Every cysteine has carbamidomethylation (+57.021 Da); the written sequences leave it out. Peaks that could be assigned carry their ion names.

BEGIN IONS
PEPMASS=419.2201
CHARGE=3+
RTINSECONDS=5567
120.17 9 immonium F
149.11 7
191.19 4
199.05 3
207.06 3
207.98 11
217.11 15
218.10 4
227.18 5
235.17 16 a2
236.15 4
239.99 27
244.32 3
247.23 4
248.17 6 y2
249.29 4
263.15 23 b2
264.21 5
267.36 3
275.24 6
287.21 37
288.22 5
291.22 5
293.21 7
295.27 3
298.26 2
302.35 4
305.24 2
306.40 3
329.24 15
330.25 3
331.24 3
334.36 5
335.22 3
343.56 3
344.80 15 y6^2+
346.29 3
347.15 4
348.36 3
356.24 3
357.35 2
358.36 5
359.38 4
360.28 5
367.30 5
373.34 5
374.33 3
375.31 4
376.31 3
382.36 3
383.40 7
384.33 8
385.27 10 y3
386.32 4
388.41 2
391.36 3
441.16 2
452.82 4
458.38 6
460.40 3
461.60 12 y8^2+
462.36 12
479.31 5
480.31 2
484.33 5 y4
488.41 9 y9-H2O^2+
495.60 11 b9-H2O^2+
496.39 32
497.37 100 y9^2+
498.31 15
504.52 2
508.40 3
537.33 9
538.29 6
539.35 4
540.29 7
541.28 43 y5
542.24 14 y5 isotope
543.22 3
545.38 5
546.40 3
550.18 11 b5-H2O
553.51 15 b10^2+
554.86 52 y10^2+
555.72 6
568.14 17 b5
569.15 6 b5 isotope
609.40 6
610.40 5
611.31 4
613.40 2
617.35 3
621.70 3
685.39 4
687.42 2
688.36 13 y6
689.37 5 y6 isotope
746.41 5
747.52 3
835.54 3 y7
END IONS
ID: FDASFFGVHPK[Label:2H(4)], 99%
Modified residues: a SILAC label on K11 | Chemical formula: C61H78[2H]4N14O15 | Theoretical neutral mass: 1254.6335 Da | Mass error: +3.9 ppm | Share of listed intensity explained: 47% | Bonds covered: 10 of 10 | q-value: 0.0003 | From protein: Fatty acid synthase (FASN, P49327) | Taxon: Homo sapiens | Observed mass: 1254.638 Da | Residues whose order the peaks leave open: none

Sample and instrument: The sample under study is from Homo sapiens. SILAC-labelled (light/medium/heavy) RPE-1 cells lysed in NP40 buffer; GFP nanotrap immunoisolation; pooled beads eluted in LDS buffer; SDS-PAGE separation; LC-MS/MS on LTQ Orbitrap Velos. Sample conditions: strain: RPE-1; material: cell lysate; extract: GFP nanotrap immunoprecipitation; silac channels: GFP (light), GFP-SNX3 (medium), GFP-SNX12 (heavy). Protease for the digest: trypsin. Spectra were acquired by CID fragmentation; the instrument was LTQ Orbitrap Velos. Low-resolution MS/MS; allow 0.5 m/z on fragment masses.